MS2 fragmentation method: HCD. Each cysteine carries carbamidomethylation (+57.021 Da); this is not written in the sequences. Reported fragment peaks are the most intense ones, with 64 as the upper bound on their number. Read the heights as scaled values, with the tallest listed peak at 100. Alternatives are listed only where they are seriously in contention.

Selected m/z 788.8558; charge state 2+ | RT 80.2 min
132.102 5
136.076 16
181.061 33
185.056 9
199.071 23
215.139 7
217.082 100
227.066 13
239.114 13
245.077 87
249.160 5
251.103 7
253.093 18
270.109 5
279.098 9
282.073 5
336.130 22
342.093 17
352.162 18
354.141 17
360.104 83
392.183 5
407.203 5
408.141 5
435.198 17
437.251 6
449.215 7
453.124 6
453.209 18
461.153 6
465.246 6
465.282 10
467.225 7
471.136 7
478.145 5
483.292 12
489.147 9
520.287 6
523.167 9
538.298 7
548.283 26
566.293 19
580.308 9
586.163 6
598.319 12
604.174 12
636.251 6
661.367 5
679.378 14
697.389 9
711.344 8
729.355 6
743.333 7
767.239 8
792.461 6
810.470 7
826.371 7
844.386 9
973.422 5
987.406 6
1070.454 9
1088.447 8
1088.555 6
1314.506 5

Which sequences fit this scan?
DEDEDYIVDHTII
Conf.: high

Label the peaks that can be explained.
217.082 = a2, 245.077 = b2, 360.104 = b3, 336.130 = int. DHT-H2O, 253.093 = int. DH, 453.209 = int. VDHT, 352.162 = int. VDH, 354.141 = int. DHT, 342.093 = b3-H2O, 136.076 = immonium Y, 679.378 = y6-H2O, 227.066 = b2-H2O, 239.114 = int. HT, 604.174 = b5, 598.319 = y5, 483.292 = y4, 465.282 = y4-H2O, 580.308 = y5-H2O, 279.098 = int. DY, 697.389 = y6, 489.147 = b4, 523.167 = int. DEDY, 767.239 = b6, 467.225 = int. DHTI, 810.470 = y7, 471.136 = b4-H2O, 251.103 = int. DY-CO, 215.139 = int. TI, 1088.555 = y9, 465.246 = int. IVDH, 792.461 = y7-H2O, 461.153 = a4, 586.163 = b5-H2O, 1314.506 = b11-H2O, 132.102 = y1, 392.183 = int. DYI, 408.141 = int. EDY

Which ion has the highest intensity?
m/z 217.082 is labelled a2, which refers to the first 2 residues (DE), charge 1+, minus CO.

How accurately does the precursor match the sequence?
We calculate m/z 788.8543, so the error is +1.9 ppm.